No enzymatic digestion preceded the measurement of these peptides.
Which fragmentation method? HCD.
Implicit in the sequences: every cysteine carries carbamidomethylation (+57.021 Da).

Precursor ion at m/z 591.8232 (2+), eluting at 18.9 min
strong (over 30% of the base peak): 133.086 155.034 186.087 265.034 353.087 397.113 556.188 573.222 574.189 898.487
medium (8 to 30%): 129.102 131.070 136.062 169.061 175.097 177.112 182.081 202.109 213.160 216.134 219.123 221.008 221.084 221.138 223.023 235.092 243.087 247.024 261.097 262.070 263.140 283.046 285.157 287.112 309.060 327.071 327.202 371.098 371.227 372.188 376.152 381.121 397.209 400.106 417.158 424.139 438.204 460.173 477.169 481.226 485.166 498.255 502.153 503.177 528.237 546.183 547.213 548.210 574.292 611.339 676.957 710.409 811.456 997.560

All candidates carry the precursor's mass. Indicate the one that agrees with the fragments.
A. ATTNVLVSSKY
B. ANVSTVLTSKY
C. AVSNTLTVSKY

B (ANVSTVLTSKY). In terms of matched b and y ions, the counts are 2 for A, 11 for B and 5 for C.

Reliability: 0.99
Fragment matches: 169.061 (b2-NH3), 182.081 (y1), 186.087 (b2), 285.157 (b3), 372.188 (b4), 397.209 (y3), 481.226 (y4-NH3), 498.255 (y4), 611.339 (y5), 710.409 (y6), 811.456 (y7), 898.487 (y8), 997.560 (y9)